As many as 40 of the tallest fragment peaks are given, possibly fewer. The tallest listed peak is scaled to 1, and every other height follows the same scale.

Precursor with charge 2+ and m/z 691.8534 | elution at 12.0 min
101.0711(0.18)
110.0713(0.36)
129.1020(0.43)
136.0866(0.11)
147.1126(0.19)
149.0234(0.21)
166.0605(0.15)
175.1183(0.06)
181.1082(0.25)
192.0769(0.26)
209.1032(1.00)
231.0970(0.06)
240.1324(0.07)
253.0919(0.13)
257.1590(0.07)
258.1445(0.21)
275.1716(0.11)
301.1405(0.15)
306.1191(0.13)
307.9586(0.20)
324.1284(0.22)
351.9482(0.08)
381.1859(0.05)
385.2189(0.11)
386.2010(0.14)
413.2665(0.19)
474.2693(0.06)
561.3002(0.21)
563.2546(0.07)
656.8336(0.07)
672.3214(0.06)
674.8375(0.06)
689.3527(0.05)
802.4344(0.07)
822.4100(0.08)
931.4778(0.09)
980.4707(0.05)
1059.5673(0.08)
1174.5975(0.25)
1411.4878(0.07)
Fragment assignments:
147.11: y1
275.17: y2
474.27: y4
561.30: y5
689.35: y6
802.43: y7
931.48: y8
1059.57: y9
1174.60: y10
209.10: b2
324.13: b3
822.41: b7
980.47: b9
129.10: y1-18
257.16: y2-18
258.14: y2-17
385.22: y3-18
386.20: y3-17
672.32: y6-17
306.12: b3-18
563.25: b5-18
181.11: a2
253.09: int. HD
381.19: int. HDK
101.07: immonium Q
110.07: immonium H
Call: AHDKELQSAQQK (0.99)
Error: -2.0 ppm | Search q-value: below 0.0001 | From protein: Clathrin light chain (A0A3Q0KCU0) | Stretches of unproven order: A1-H2

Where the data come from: The sample derives from Schistosoma mansoni. Digestion protease: trypsin.